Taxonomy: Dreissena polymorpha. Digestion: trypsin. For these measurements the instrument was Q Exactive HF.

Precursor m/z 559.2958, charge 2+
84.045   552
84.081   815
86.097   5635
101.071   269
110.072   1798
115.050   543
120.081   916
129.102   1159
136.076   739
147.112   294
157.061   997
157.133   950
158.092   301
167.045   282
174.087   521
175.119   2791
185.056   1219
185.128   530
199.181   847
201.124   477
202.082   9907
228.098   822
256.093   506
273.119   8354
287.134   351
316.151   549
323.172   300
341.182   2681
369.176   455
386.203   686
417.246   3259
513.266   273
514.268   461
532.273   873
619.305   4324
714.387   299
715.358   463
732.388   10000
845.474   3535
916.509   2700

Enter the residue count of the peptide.
10 amino acid residues.

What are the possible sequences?
* SNAILSDIER (0.99)

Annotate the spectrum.
y1 175.12; y3 417.25; y4 532.27; y5 619.31; y6 732.39; y7 845.47; y8 916.51; b2 202.08; b3 273.12; b4 386.20; y1-NH3 158.09; y2-NH3 287.13; y6-NH3 715.36; b2-NH3 185.06; b3-NH3 256.09; b4-NH3 369.18; a2 174.09; internal-AI-CO 157.13; internal-AI 185.13; internal-LS 201.12; internal-LSD 316.15; immonium E-H2O 84.05; immonium L/I 86.10